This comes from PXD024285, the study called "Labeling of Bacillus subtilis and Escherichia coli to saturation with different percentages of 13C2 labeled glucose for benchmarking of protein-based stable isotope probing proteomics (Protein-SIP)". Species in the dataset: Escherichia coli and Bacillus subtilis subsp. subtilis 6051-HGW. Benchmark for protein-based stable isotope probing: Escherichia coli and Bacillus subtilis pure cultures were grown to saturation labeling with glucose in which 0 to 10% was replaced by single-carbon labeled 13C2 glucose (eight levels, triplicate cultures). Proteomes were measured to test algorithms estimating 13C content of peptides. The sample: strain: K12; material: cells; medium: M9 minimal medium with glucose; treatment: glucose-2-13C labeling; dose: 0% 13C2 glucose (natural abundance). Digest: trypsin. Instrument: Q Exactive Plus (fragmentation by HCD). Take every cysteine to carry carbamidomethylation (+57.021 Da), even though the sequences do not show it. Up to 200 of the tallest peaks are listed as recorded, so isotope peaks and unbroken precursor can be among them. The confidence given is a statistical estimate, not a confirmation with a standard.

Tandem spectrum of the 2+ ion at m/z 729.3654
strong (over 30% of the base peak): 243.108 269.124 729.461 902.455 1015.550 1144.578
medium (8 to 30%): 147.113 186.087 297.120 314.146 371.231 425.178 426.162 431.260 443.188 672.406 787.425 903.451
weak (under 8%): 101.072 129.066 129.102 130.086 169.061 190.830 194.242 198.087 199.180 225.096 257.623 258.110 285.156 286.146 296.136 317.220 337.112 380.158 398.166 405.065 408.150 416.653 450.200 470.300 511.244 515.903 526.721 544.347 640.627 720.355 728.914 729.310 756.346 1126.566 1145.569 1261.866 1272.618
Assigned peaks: 129.066 int. GA; 129.102 y_1-H2O+; 130.086 y_1-NH3+; 147.113 y_1+; 169.061 b_2-NH3+; 186.087 b_2+; 225.096 b_3-H2O+; 243.108 b_3+; 258.110 int. GAE; 285.156 int. ING; 296.136 b_4-H2O+; 297.120 b_4-NH3+; 314.146 b_4+; 317.220 y_3+; 425.178 b_5-H2O+; 426.162 b_5-NH3+; 431.260 y_4+; 443.188 b_5+; 544.347 y_5+; 672.406 y_7+; 720.355 prec-H2O++; 787.425 y_8+; 902.455 y_9+; 903.451 y_9+ iso1; 1015.550 y_10+; 1126.566 y_11-H2O+; 1144.578 y_11+
Peptide matches:
  ANGAEIDDGAINGIK 99%
PTMs: none
Molecular formula: C60H100N18O24
Calculated mass: 1456.7158 Da
Precursor error: +0.3 ppm
Share of listed intensity explained: 65%
Backbone bonds with an ion: 11 of 14
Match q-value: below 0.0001
Protein: PTS system mannose-specific EIID component (manZ, P69807)
Precursor neutral mass: 1456.716 Da
Residues whose order the peaks leave open: A1-N2, G9-A10, G13-I14